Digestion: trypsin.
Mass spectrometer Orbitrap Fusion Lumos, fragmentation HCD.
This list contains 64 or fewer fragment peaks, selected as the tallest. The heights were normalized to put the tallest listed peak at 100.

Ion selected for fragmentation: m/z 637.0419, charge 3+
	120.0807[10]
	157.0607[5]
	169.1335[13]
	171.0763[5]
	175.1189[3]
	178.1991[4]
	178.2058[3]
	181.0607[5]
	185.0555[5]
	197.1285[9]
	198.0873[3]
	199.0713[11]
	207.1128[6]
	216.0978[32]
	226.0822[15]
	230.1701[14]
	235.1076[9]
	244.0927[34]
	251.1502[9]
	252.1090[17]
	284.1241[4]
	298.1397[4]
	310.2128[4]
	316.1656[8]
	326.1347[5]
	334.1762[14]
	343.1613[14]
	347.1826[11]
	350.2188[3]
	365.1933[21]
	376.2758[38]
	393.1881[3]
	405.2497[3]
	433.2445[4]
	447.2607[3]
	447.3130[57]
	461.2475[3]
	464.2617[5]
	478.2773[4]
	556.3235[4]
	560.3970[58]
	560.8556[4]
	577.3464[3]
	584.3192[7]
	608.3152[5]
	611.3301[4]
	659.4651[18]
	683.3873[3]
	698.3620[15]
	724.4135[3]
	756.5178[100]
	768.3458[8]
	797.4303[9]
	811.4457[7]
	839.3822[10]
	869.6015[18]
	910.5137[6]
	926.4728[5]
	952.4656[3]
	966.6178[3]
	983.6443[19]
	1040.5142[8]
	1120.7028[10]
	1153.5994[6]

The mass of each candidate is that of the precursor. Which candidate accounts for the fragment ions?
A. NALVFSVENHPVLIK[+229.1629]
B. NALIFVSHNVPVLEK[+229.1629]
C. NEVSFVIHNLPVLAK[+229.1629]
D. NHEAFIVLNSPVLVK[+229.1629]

Best fit: C
Series b and y, matched ions: 1 for A, 1 for B, 14 for C and 2 for D.

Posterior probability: 99%
Fragment annotation: 120.0807 [imm. F]; 169.1335 [int(PV-28)]; 197.1285 [int(PV)]; 207.1128 [int(SF-28)]; 216.0978 [a2]; 226.0822 [b2-18]; 230.1701 [cleaved tag]; 235.1076 [int(SF)]; 244.0927 [b2]; 251.1502 [int(IH)]; 252.1090 [int(HN)]; 310.2128 [int(LPV)]; 316.1656 [int(VSF-18)]; 326.1347 [b3-17]; 334.1762 [int(VSF)]; 343.1613 [b3]; 350.2188 [int(VIH)]; 365.1933 [int(IHN)]; 376.2758 [y1]; 433.2445 [int(VSFV)]; 447.2607 [int(SFVI)]; 447.3130 [y2]; 464.2617 [int(VIHN)]; 478.2773 [int(IHNL)]; 560.3970 [y3]; 560.8556 [y8^2]; 659.4651 [y4]; 756.5178 [y5]; 869.6015 [y6]; 926.4728 [b8]; 966.6178 [y7-17]; 983.6443 [y7]; 1040.5142 [b9]; 1120.7028 [y8]; 1153.5994 [b10]